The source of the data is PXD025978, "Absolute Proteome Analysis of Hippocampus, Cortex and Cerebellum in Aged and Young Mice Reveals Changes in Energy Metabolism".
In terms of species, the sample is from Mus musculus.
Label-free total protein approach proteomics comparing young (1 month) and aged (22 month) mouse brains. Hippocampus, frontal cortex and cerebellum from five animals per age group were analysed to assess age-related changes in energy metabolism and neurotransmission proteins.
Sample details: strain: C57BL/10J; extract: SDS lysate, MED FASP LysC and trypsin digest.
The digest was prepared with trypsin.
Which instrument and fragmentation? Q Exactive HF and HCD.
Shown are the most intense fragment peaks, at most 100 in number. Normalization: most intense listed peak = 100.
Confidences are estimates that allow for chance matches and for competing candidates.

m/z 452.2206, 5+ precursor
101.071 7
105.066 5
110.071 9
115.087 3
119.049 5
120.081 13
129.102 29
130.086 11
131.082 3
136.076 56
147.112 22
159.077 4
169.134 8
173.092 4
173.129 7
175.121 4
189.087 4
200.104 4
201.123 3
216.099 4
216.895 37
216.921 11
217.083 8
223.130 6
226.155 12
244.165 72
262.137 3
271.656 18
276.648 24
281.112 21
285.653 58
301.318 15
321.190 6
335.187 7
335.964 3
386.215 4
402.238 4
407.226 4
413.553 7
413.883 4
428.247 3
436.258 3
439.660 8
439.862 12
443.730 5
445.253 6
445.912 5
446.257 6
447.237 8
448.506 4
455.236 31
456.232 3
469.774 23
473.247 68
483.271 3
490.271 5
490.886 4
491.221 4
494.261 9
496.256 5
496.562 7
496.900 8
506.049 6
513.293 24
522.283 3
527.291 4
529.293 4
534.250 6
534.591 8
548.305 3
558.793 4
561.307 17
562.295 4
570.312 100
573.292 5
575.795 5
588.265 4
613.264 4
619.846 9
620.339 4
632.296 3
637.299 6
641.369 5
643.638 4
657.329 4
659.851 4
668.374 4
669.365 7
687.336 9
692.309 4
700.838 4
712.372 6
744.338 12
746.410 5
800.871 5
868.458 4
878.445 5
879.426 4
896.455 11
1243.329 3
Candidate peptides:
- LSQEQHRIQHNNDYSYPK (90%)
Molecular formula: C97H145N31O32 | Error: -0.3 ppm | Explained intensity: 24% | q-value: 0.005 | Source protein: Trafficking protein particle complex 8 (Trappc8, A0A286YCX6) | Location: 166-183 | Protein's organism: Mus musculus | Observed mass: 2256.067 Da
Peaks accounted for: y2 at 244.165, immonium Y at 136.076, y1-H2O at 129.102, y1 at 147.112, y2-H2O at 226.155, y1-NH3 at 130.086, y4 at 494.261, immonium H at 110.071, a2 at 173.129, immonium Q at 101.071, b13+++ at 534.250, b13++ at 800.871, y3 at 407.226, b7 at 879.426, y5 at 657.329, y15+++ at 643.638, b2 at 201.123